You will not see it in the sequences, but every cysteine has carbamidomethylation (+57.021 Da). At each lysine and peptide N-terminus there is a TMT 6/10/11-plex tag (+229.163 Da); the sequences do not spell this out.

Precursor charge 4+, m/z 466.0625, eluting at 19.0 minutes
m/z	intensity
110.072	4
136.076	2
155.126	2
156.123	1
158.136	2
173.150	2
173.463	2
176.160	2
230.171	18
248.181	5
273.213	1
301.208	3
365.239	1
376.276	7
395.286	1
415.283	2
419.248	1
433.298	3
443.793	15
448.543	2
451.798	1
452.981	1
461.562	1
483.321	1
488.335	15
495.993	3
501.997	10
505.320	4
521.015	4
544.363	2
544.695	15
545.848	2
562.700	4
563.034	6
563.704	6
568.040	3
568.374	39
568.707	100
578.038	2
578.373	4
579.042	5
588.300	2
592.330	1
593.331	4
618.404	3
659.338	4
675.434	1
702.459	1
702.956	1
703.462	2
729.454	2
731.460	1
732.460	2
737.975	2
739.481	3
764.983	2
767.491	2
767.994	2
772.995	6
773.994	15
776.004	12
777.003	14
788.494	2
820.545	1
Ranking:
  ALKDKIEK - 70%
  AIKDKIEK - 30%
Marked peaks (first sequence): 230.171 intact tag, 273.213 a1, 301.208 b1, 376.276 y1, 415.283 b5³⁺, 443.793 b4²⁺, 452.981 b6³⁺, 461.562 p-H2O⁴⁺, 483.321 y6³⁺, 488.335 y4²⁺, 495.993 b7³⁺, 505.320 y2, 521.015 y7³⁺, 545.848 y5²⁺, 618.404 y3

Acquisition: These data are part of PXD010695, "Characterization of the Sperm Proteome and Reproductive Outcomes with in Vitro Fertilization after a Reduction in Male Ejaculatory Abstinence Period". The biological source of the sample is Homo sapiens. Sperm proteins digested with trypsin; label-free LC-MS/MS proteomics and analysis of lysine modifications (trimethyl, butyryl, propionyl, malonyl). The sample: material: sperm from semen; clinical group: normal. Protease for the digest: trypsin. Acquired on Orbitrap Fusion with HCD.